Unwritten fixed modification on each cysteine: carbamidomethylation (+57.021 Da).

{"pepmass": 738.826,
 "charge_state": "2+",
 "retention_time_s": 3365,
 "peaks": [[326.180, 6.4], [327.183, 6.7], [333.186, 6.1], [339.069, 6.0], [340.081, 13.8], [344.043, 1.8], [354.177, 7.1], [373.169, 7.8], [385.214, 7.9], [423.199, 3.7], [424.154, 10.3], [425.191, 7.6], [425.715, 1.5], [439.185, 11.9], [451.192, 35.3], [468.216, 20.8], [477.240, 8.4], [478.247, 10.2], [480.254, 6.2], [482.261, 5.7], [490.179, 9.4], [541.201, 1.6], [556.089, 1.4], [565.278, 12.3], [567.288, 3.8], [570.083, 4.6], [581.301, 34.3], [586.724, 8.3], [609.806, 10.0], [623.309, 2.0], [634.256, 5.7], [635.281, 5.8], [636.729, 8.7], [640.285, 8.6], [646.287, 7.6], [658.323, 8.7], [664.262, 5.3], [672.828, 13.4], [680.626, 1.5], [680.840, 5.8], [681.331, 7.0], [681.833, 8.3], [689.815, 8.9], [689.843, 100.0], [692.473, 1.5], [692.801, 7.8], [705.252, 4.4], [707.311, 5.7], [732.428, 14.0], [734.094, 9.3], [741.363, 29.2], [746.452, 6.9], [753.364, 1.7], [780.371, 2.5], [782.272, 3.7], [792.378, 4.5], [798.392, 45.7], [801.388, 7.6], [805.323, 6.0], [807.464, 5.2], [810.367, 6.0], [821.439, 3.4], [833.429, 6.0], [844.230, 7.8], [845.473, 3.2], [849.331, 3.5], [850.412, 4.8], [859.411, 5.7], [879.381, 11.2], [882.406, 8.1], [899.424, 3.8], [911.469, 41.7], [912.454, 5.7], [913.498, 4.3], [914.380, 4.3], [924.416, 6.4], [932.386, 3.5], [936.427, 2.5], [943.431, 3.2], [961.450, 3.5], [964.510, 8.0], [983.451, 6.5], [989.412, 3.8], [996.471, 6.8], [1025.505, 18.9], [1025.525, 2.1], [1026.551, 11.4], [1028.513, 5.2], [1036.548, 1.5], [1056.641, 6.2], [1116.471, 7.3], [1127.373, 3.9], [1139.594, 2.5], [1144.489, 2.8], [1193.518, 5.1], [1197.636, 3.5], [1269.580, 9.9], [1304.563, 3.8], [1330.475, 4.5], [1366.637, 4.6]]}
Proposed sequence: GS[Phospho]GGLNLGNFFASR
Confidence: almost certain
Mods: phosphorylation on S2; Explained intensity: 35%; Backbone bonds with an ion: 7 of 13; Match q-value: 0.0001; Protein: Peptidyl-glycine alpha-amidating monooxygenase (PAM, P19021); Residues: 917-930; Species: Homo sapiens
Fragment assignments: y3 333.19; b4 339.07; b5-H3PO4 354.18; b6-H3PO4 468.22; y4 480.25; b7-H3PO4 581.30; prec-H3PO4^2 689.84; y6 741.36; y7-H2O 780.37; y7 798.39; b10-H3PO4 899.42; y8 911.47; y9 1025.53; b11 1144.49

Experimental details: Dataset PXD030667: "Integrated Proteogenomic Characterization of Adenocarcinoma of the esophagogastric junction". Sample species: Homo sapiens. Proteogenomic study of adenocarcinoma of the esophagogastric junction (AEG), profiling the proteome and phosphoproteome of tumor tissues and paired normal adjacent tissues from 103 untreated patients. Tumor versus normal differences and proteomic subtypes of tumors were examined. Proteins were proteolysed with trypsin. Instrument of acquisition: autoflex.